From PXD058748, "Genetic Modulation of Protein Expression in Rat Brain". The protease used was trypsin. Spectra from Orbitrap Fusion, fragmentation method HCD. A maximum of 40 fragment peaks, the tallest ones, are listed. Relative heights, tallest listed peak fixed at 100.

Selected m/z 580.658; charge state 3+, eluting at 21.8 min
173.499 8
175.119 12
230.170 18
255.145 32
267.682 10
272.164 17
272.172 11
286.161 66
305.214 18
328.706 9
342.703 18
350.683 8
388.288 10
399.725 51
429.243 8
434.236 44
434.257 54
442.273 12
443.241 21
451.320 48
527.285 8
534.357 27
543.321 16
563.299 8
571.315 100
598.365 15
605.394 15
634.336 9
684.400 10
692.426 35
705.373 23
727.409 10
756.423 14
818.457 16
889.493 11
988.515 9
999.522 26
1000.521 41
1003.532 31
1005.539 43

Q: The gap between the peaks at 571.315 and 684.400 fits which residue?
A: A difference of 113.085 is observed; it matches leucine or isoleucine (L/I), residue mass 113.084.

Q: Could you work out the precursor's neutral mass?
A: M = (m/z − 1.00728) × 3 = 1738.952 Da.

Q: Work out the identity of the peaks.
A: y1 = 451.320 | y4 = 756.423 | b1 = 434.257 | b2 = 571.315 | b2(2+) = 286.161 | b3 = 684.400 | b3(2+) = 342.703 | b4(2+) = 399.725 | b5(2+) = 443.241 | y2-64 = 534.357 | y3-64 = 605.394 | y4-64 = 692.426 | b5-18(2+) = 434.236 | b7-18(2+) = 527.285 | b8-17(2+) = 563.299 | a2 = 543.321 | intact tag = 305.214

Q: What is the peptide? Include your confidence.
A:
1. (+304.21)-EHINSVSAM(+15.99)K(+304.21) [very high]